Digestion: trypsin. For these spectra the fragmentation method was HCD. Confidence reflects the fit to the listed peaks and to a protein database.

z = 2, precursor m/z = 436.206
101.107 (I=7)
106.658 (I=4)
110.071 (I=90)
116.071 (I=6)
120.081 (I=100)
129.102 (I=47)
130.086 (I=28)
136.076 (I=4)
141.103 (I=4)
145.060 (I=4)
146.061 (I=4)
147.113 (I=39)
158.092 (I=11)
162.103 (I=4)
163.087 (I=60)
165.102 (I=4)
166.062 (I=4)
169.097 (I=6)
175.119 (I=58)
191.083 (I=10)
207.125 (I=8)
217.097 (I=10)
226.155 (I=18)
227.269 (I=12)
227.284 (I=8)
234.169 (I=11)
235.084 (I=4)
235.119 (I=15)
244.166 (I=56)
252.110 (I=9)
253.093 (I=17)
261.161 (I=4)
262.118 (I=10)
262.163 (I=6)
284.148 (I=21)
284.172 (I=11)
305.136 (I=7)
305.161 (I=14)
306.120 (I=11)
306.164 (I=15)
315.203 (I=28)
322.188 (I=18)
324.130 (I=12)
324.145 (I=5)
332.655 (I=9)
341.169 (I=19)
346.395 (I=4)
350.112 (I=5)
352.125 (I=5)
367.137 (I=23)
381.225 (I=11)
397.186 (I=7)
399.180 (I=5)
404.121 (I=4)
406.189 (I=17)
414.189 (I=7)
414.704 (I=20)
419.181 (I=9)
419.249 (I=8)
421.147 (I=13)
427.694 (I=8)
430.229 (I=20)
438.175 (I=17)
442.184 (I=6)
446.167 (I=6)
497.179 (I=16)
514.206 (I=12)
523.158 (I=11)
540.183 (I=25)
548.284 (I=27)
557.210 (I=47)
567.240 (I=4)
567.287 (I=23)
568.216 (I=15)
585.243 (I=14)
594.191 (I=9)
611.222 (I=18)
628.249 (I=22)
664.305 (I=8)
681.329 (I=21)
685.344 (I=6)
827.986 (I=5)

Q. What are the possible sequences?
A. (+43.01)-FNHDAPK
Certainty: fairly high
Also possible: none

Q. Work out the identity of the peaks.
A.
147.113 y1
244.166 y2
315.203 y3
430.229 y4
567.287 y5
284.148 y5^2
681.329 y6
341.169 y6^2
191.083 b1
442.184 b3
557.210 b4
628.249 b5
129.102 y1-H2O
130.086 y1-NH3
226.155 y2-H2O
664.305 y6-NH3
332.655 y6-NH3^2
540.183 b4-NH3
611.222 b5-NH3
163.087 a1
414.189 a3
427.694 p-NH3^2
141.103 AP-CO internal
169.097 AP internal
252.110 NH internal
253.093 HD internal
324.130 HDA internal
367.137 NHD internal
438.175 NHDA internal
101.107 K immonium
110.071 H immonium
120.081 F immonium